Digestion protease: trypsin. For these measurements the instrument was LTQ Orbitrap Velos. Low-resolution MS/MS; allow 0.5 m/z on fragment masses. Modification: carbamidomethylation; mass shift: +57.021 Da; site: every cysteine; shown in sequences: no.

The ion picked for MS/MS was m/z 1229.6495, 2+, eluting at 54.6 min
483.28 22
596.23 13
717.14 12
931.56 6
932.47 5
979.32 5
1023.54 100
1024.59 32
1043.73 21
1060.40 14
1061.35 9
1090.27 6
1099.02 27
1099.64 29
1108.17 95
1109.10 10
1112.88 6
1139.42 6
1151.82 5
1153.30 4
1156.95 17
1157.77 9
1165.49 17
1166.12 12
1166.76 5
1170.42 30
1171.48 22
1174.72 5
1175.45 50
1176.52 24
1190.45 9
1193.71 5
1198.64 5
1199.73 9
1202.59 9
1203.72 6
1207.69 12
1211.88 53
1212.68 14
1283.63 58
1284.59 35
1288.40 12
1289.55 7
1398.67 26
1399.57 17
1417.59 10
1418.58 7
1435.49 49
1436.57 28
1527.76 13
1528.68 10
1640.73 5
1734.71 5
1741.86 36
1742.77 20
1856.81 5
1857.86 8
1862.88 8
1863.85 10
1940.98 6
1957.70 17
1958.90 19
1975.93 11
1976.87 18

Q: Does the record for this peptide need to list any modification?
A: Modifications to report: none.

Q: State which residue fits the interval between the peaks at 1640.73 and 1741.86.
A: Gap: 101.13 | Match: threonine (T) | Residue mass: 101.05

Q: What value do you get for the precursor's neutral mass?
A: 2457.284 Da, found by subtracting 1.00728 from the m/z and multiplying the difference by 2.

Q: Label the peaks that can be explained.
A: 596.23 y5; 1023.54 y9; 1283.63 y11; 1398.67 y12; 1527.76 y13; 1640.73 y14; 1741.86 y15; 1856.81 y16; 1043.73 y18 2+; 1108.17 y19 2+; 1165.49 y20 2+; 717.14 b6; 931.56 b8; 1060.40 b9; 1175.45 b10; 1288.40 b11; 1435.49 b12; 1734.71 b15; 1862.88 b16; 1975.93 b17; 1940.98 y17-NH3; 1099.02 y19-H2O 2+; 1417.59 b12-H2O; 483.28 y4 or b4-H2O; 932.47 b8 13C; 1024.59 y9 13C; 1061.35 b9 13C; 1176.52 b10 13C; 1284.59 y11 13C; 1289.55 b11 13C; 1399.57 y12 13C; 1436.57 b12 13C; 1528.68 y13 13C; 1742.77 y15 13C; 1863.85 b16 13C

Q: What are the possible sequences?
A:
* KDEKTDTLEDLFPTTKIPNPR (very high)